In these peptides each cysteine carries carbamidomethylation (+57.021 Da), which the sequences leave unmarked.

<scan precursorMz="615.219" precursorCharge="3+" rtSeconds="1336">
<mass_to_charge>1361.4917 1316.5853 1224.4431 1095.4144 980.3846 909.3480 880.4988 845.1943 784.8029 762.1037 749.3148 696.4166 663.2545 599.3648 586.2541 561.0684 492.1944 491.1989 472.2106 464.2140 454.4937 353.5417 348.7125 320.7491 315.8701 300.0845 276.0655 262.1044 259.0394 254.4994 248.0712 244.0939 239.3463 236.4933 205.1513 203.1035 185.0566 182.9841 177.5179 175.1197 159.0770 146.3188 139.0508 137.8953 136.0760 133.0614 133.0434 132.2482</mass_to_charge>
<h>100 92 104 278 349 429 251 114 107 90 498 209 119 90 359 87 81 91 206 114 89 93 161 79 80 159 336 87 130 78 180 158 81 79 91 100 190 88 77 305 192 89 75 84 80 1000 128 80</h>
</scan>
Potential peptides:
#1 DCDQTEDACYNCHR, secure, 99%
Mods: only the fixed ones; Calculated mass: 1842.6356 Da; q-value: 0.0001; From protein: CCHC-type zinc finger, nucleic acid binding protein a (A0A8P4KCD1); Protein positions: 52-65; Measured neutral mass: 1842.635 Da
Identified fragments:
175.1197	y1
472.2106	y3
586.2541	y4
749.3148	y5
909.3480	y6
980.3846	y7
1095.4144	y8
1224.4431	y9
663.2545	y10(2+)
784.8029	y12(2+)
276.0655	b2
248.0712	a2
244.0939	DQ internal
133.0434	Imm-C(cam)
136.0760	Imm-Y

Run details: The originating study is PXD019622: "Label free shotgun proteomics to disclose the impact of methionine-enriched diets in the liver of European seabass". organism=Dicentrarchus labrax. The sample: material: liver; time: 85 days of feeding. The peptides come from proteins digested with trypsin. These spectra were measured on Q Exactive.